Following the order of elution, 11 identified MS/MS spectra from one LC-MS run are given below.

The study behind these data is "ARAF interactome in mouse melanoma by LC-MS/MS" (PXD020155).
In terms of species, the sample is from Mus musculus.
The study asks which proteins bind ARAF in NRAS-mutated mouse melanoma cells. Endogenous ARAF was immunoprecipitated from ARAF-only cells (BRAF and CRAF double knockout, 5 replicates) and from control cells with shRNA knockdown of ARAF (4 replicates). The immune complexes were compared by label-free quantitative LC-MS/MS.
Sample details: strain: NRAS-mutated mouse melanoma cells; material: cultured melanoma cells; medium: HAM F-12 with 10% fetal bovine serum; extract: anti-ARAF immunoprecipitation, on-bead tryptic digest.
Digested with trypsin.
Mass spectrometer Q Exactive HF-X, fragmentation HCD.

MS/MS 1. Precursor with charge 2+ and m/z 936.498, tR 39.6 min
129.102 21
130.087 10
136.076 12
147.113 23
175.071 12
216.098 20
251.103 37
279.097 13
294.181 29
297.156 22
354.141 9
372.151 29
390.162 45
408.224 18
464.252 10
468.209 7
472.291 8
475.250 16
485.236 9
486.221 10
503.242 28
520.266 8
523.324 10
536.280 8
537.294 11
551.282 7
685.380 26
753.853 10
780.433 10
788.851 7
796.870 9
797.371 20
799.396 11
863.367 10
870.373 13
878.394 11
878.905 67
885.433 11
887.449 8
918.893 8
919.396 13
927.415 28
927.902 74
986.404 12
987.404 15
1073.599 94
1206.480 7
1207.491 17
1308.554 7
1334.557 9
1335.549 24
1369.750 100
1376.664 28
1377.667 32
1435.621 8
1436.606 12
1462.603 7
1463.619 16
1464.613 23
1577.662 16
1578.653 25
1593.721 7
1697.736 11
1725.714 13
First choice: SSSQIPAQPPVTKSPYGK [high, 90%]
Species: Mus musculus | Measured neutral mass: 1870.981 Da
Ion assignments: y1 147.113, y4 464.252, y5 551.282, y7 780.433, y10 1073.599, y13 1369.750, y13^2+ 685.380, b2 175.071, b4 390.162, b5 503.242, b8 799.396, y1-H2O 129.102, y1-NH3 130.087, b4-H2O 372.151, b5-H2O 485.236, b5-NH3 486.221, a5 475.250, internal PPV 294.181, internal PAQ 297.156, internal PPVTK 523.324, imm. Y 136.076

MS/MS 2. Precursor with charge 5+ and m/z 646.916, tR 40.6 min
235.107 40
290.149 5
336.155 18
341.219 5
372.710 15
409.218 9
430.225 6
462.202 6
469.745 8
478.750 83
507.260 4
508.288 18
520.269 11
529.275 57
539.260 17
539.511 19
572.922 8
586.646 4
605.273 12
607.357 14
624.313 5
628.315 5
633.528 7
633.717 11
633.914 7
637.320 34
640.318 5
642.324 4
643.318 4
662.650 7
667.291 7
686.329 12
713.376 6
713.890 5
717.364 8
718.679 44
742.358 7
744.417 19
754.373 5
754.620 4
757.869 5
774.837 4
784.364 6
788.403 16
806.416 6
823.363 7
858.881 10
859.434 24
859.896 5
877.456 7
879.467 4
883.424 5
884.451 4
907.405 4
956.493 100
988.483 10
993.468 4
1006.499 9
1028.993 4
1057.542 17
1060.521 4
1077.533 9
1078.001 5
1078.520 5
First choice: ESPRPPAAAEAPAGSDGEDGGRRDFVEAPPPK [high, 90%]
Species: Mus musculus | Measured neutral mass: 3229.544 Da
Ion assignments: y3 341.219, y13^2+ 713.376, y19^2+ 993.468, y19^3+ 662.650, y20^2+ 1028.993, y20^3+ 686.329, y21^3+ 718.679, y22^3+ 742.358, b8 806.416, b9 877.456, b10 1006.499, b11 1077.533, b7-H2O 717.364, b8-H2O 788.403, b9-H2O 859.434, b9-H2O^2+ 430.225, b10-H2O 988.483, parent-H2O^5+ 643.318
Another precursor seems to contribute: SFTPDHVVYAR/2 at m/z 646.32, with b2 235.107, b3 336.155, y3 409.218, y4 508.288, y5 607.357, y6 744.417, b7 784.364, y8 956.493, y9 1057.542

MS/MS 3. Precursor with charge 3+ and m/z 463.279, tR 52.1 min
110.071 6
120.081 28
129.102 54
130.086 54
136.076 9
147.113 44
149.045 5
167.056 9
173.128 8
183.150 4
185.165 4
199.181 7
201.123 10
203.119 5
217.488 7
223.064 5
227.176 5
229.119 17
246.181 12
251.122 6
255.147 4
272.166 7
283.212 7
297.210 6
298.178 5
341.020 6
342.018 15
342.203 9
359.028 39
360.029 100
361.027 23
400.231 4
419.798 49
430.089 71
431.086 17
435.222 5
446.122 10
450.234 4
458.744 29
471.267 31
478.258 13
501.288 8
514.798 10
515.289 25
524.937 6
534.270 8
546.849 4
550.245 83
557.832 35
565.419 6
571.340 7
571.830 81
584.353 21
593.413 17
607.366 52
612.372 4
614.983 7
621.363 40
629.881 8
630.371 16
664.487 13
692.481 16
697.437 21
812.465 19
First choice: FMRDPIRILVK [very high, 99%]
Measured neutral mass: 1386.815 Da
Ion assignments: y1 147.113, y2 246.181, y7^2+ 419.798, b3 435.222, b4 550.245, b7^2+ 458.744, b8^2+ 515.289, b9^2+ 571.830, b10^2+ 621.363, y1-H2O 129.102, y1-NH3 130.086, y9-NH3^2+ 546.849, y10-NH3^2+ 612.372, b7-NH3^2+ 450.234, a2 251.122, internal PIRIL 593.413, internal PIRILV 692.481, imm. F 120.081

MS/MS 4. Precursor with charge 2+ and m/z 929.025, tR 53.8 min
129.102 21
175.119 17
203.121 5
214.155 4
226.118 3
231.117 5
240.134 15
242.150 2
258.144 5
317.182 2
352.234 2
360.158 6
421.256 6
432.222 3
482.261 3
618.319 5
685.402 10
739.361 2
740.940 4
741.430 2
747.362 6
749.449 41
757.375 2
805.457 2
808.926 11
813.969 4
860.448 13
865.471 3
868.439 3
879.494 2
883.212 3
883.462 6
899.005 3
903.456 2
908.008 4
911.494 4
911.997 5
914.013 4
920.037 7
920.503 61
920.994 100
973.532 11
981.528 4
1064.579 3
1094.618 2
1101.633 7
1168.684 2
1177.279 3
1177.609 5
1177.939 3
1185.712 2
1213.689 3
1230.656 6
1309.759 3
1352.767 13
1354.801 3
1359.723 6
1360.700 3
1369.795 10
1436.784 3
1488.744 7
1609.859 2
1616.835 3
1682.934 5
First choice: VMEKPSPLLVGREFVR [very high, 99%]
Measured neutral mass: 1856.035 Da
Ion assignments: y1 175.119, y3 421.256, y10 1185.712, y12 1369.795, y12^2+ 685.402, y13^2+ 749.449, y14^2+ 813.969, y15^2+ 879.494, b2 231.117, b3 360.158, b10 1094.618, b13 1436.784, b15 1682.934, y10-NH3 1168.684, y12-NH3 1352.767, y13-NH3^2+ 740.940, y14-NH3^2+ 805.457, a2 203.121, parent-NH3^2+ 920.503, internal EK-H2O 240.134, internal EK 258.144
Another precursor seems to contribute: QLKEEEKILESVAEGR/2 at m/z 929.50, with b2 242.150, y4 432.222, y6 618.319, y7 747.362, b6 757.375, y8 860.448, y9 973.532, y10 1101.633, y13 1488.744

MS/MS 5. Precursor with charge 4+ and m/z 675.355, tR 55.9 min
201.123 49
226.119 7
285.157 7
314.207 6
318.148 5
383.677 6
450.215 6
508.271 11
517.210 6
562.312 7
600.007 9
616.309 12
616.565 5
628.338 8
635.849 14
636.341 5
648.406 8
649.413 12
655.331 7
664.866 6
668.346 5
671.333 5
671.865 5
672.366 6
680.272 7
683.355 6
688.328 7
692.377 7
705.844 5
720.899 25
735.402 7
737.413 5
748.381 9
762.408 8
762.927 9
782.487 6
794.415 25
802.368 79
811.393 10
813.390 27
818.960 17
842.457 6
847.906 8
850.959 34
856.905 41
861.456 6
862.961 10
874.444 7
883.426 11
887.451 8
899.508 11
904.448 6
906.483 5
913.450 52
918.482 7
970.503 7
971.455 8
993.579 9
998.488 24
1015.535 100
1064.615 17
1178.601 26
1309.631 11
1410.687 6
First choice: [Acetyl]-STARTENPVIM[Oxidation]GLSSQNGQLRGPVK [high, 90%]
Species: Mus musculus | Measured neutral mass: 2697.391 Da
Ion assignments: y12^2+ 635.849, y14^2+ 720.899, y15^2+ 794.415, y16^2+ 850.959, b6 688.328, b7 802.368, b8^2+ 450.215, b9 998.488, b22^2+ 1178.601, y16-CH4SO^2+ 818.960, y16-NH3^2+ 842.457, b13-H2O 1410.687, b16-H2O^2+ 856.905, internal IM[Oxidation]G 318.148

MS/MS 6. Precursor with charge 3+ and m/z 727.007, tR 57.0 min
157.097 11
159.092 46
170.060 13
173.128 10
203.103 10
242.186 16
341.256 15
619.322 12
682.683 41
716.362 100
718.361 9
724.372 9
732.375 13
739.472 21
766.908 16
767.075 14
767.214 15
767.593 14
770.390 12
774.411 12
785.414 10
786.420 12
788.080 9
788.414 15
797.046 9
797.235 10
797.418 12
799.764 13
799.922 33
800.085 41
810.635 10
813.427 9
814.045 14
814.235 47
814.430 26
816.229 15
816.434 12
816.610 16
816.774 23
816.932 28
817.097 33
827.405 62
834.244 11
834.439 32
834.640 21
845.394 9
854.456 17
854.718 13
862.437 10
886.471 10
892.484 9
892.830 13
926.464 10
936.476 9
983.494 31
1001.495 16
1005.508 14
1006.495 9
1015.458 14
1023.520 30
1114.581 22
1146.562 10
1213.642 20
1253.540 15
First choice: VGTSFSHESTYGVGNFNTFK [high, 90%]
Species: Mus musculus | Measured neutral mass: 2177.999 Da
Ion assignments: y6 770.390, y7 827.405, y8 926.464, y9 983.494, y10 1146.562, b2 157.097, b8 845.394, b12 1253.540, b10-H2O 1015.458
Another precursor seems to contribute: LKVLDGIPPPYDK/2 at m/z 727.91, with b2 242.186, b3 341.256, y6 716.362, b7 739.472, y8 886.471, y9 1001.495, y10 1114.581, y11 1213.642

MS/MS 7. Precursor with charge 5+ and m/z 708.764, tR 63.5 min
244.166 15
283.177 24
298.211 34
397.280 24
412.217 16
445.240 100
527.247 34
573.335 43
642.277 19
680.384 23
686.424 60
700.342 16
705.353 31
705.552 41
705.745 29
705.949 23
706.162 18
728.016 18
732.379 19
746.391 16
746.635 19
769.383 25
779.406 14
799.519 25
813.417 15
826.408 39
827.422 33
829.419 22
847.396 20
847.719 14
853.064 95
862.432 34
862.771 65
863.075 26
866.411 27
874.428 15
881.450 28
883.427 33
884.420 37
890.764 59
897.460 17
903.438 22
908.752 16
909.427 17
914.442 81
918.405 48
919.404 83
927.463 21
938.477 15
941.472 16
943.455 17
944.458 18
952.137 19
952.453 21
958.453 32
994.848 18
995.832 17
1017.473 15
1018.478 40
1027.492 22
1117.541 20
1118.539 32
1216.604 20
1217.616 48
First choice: KENWGPWSAGGSRQVQFHQGFGDLAILKPSNK [high, 90%]
Species: Mus musculus | Measured neutral mass: 3538.784 Da
Ion assignments: y4 445.240, y5 573.335, y6 686.424, y7 799.519, y13^2+ 680.384, y25^3+ 881.450, y28^3+ 994.848, b17^2+ 958.453, b23^3+ 853.064, b24^3+ 890.764, b25^3+ 914.442, b26^3+ 952.137, b18-NH3^2+ 1018.478, parent-NH3^5+ 705.353, internal LAI 298.211, parent-NH3^5+ 13C 705.552

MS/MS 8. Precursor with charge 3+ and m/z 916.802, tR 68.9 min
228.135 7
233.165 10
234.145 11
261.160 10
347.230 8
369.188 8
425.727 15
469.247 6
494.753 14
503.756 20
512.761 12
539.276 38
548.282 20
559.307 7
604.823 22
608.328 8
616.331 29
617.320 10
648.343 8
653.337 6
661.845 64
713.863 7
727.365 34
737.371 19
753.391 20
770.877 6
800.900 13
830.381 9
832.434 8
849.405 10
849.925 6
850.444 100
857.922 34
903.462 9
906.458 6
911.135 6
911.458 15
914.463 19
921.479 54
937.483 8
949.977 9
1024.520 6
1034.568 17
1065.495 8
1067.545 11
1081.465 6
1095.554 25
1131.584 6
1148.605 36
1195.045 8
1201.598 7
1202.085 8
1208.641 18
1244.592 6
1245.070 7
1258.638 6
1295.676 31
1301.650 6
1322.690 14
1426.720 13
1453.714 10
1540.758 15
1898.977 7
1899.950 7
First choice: NRHSLEISSALNMFNIAPHGPDISK [very high, 99%]
Species: Mus musculus | Measured neutral mass: 2747.384 Da
Ion assignments: y2 234.145, y3 347.230, y5 559.307, y6 616.331, y7 753.391, y9 921.479, y10 1034.568, y11 1148.605, y12 1295.676, y12^2+ 648.343, y13 1426.720, y13^2+ 713.863, y14 1540.758, y14^2+ 770.877, y17^2+ 906.458, b5 608.328, b6 737.371, b6^2+ 369.188, b7^2+ 425.727, b8 937.483, b8^2+ 469.247, b9 1024.520, b9^2+ 512.761, b10 1095.554, b10^2+ 548.282, b11 1208.641, b11^2+ 604.823, b12 1322.690, b12^2+ 661.845, b13 1453.714, b13^2+ 727.365, b14^2+ 800.900, b15^2+ 857.922, b16^2+ 914.463, b17 1898.977, b17^2+ 949.977, b22^2+ 1201.598, b24^2+ 1301.650, y9-H2O 903.462, y11-NH3 1131.584, b7-H2O 832.434, b9-H2O^2+ 503.756, b10-H2O^2+ 539.276, b12-NH3^2+ 653.337, b15-NH3^2+ 849.405, parent-NH3^3+ 911.135, internal LN 228.135

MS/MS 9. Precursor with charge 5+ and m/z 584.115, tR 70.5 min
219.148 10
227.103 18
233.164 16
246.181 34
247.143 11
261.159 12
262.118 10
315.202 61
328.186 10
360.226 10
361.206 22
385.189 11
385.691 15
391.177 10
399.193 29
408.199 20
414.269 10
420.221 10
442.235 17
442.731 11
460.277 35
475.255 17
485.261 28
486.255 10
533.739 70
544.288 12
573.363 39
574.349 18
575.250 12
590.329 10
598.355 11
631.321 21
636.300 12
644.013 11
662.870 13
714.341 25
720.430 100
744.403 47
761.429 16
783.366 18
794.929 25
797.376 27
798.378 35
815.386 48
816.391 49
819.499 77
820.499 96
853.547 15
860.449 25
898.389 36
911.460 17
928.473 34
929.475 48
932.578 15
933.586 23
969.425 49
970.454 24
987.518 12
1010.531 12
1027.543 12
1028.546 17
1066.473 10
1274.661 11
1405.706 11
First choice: QYLRSLPEPLMTYELHRDFIVPAK [high, 90%]
Species: Mus musculus | Measured neutral mass: 2915.539 Da
Ion assignments: y3 315.202, y4 414.269, y10^2+ 598.355, y11^2+ 662.870, y12^2+ 744.403, y13^2+ 794.929, y14^2+ 860.449, y16^3+ 644.013, b6 761.429, b8 987.518, b4-NH3 544.288, b5-NH3 631.321, b8-H2O^2+ 485.261, b10-H2O^2+ 590.329

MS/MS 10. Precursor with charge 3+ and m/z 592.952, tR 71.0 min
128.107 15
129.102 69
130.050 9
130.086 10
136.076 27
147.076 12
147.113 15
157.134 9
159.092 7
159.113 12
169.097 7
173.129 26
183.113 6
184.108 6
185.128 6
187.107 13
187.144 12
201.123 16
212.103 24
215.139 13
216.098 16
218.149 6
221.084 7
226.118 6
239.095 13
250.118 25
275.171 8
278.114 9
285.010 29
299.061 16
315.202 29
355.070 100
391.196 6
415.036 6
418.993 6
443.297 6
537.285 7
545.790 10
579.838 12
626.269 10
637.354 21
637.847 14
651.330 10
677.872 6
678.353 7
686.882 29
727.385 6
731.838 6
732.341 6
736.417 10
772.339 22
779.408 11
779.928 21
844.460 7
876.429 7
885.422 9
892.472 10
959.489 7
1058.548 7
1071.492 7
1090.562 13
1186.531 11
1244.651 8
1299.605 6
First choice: VTNYLDWIHDNMKQ [very high, 99%]
Species: Mus musculus | Measured neutral mass: 1775.834 Da
Ion assignments: y1 147.076, y2 275.171, y6 772.339, y7 885.422, y8 1071.492, y9 1186.531, y10 1299.605, y11^2+ 731.838, b2 201.123, y1-NH3 130.050, b2-H2O 183.113, a2 173.129, imm. Y 136.076, imm. W 159.092, y11^2+ 13C 732.341
Another precursor seems to contribute: LTGM[Oxidation]AFRVPTPNVSVVDLTCRLEKPAK/5 at m/z 592.52, with y1 147.113, b2 215.139, y2 218.149, y3 315.202, y4 443.297, b8 892.472, b10 1090.562

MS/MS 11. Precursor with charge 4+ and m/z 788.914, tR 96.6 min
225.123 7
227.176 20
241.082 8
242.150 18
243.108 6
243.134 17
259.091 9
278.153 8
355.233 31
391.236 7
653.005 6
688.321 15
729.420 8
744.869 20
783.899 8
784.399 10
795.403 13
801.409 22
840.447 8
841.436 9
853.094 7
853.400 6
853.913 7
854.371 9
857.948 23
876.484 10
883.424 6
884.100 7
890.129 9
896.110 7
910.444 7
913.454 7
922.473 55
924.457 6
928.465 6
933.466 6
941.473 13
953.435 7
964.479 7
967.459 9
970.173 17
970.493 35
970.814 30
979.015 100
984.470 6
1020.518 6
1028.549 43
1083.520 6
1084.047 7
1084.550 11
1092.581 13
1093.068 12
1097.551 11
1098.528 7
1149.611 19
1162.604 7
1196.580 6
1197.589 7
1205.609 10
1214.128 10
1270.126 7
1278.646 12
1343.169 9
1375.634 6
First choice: LLQLEEENQVLELLIHRDGDFQELMK [very high, 99%]
Species: Mus musculus | Measured neutral mass: 3151.627 Da
Ion assignments: y2 278.153, y3 391.236, y6 795.403, y7 910.444, y8 967.459, y11 1375.634, y11^2+ 688.321, y12^2+ 744.869, y13^2+ 801.409, y14^2+ 857.948, y15^2+ 922.473, y16^2+ 979.015, y16^3+ 653.005, y17^2+ 1028.549, y18^2+ 1092.581, y19^2+ 1149.611, y20^2+ 1214.128, y21^2+ 1278.646, y22^2+ 1343.169, y23^3+ 933.466, b2 227.176, b3 355.233, b9 1097.551, y15-H2O^2+ 913.454, y16-NH3^2+ 970.493, y18-NH3^2+ 1084.047, y20-NH3^2+ 1205.609, y21-NH3^2+ 1270.126, parent-H2O^4+ 784.399, internal LE-H2O 225.123, internal EE-H2O 241.082, internal LQ 242.150, internal NQ 243.108, internal LE 243.134, internal EE 259.091, y18-NH3^2+ 13C 1084.550